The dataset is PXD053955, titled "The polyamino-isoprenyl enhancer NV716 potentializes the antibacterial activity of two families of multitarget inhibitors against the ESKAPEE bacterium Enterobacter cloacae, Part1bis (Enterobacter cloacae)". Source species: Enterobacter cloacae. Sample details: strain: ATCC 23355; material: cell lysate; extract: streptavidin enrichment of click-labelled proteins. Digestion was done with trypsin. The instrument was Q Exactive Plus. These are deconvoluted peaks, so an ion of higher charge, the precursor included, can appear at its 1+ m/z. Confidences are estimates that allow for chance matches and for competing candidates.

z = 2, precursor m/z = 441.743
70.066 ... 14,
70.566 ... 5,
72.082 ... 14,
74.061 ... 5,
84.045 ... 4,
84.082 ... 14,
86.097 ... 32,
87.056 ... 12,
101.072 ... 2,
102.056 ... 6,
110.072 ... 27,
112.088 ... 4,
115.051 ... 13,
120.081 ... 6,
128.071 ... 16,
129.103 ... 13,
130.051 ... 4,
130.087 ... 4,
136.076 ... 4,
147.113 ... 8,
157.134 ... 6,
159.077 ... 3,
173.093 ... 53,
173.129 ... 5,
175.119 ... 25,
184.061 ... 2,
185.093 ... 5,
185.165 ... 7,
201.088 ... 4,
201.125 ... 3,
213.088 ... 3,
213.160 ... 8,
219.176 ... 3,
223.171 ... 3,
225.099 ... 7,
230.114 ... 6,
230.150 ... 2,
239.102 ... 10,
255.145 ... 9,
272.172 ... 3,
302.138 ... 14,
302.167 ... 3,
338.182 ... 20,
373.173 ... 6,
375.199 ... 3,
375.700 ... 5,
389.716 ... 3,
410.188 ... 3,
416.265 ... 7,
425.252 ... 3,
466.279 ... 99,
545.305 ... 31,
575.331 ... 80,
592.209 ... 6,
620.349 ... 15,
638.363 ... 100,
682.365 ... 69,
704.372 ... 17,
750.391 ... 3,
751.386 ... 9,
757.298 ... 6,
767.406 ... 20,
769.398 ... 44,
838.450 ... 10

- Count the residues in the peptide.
  The peptide is 7 residues long.

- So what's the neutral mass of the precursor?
  That works out to 881.471 Da: (m/z − 1.00728) × 2.

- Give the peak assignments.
  175.119  y1
416.265  y3
545.305  y4
682.365  y5
769.398  y6
201.125  b2
338.182  b3
751.386  y6-H2O
173.129  a2
84.045  imm(E-H2O)
86.097  imm(L/I)
101.072  imm(Q)
102.056  imm(E)
110.072  imm(H)
112.088  imm(R-NH3)

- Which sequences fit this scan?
  LSHEQLR, very likely, 90%

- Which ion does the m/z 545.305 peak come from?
  The m/z 545.305 peak is y4, meaning the last 4 residues (EQLR), charge 1+.

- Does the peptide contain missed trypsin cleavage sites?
  Count: 0.